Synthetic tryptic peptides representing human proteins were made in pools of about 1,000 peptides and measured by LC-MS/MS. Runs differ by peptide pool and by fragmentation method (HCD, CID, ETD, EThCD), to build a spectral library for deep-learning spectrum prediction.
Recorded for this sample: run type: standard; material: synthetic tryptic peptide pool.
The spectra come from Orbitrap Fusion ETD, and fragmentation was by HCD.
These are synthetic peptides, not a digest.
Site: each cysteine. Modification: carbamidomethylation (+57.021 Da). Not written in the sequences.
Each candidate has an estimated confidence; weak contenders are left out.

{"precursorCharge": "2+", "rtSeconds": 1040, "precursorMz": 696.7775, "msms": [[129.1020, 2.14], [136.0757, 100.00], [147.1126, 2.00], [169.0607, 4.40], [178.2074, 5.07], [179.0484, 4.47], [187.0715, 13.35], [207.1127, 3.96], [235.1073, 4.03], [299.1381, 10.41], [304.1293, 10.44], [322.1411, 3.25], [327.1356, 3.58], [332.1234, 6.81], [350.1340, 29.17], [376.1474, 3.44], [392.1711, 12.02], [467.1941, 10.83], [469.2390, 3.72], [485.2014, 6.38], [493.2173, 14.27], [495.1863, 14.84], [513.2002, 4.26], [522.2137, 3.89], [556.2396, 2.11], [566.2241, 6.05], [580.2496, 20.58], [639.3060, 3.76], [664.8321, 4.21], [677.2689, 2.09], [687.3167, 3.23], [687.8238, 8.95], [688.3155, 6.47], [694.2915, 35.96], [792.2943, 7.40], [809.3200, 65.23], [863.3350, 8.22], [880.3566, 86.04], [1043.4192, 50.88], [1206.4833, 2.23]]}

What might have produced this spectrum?
EGYYADNSTGRC (0.99)

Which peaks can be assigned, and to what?
179.05  y(1)+
392.17  y(3)+
493.22  y(4)+
580.25  y(5)+
694.29  y(6)+
809.32  y(7)+
880.36  y(8)+
1043.42  y(9)+
522.21  y(9)++
1206.48  y(10)+
187.07  b(2)+
350.13  b(3)+
513.20  b(4)+
677.27  y(6)-NH3+
792.29  y(7)-NH3+
863.34  y(8)-NH3+
169.06  b(2)-H2O+
332.12  b(3)-H2O+
495.19  b(4)-H2O+
566.22  b(5)-H2O+
322.14  a(3)+
485.20  a(4)+
207.11  internal YA-CO
235.11  internal YA
299.14  internal YY-CO
327.14  internal YY
136.08  immonium Y

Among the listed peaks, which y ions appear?
y1, y3, y4, y5, y6, y7, y8, y9 and y10.

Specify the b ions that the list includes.
b2, b3 and b4.

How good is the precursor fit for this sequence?
Theoretical m/z = 696.7779, thus error = -0.5 ppm.